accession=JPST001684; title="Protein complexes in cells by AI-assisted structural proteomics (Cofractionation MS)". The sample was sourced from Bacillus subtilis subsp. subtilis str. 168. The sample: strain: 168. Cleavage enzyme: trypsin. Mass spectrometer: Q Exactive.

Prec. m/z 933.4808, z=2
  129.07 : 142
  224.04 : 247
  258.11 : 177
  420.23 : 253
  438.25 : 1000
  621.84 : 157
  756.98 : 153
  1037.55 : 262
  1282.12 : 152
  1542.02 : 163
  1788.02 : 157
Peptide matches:
#1 EQQGTTAIGMNIAIPHGK, probability 60%
#2 something else, probability 40%
Labelled peaks: b2 = 258.11, y4-H2O = 420.23, y4 = 438.25, y10 = 1037.55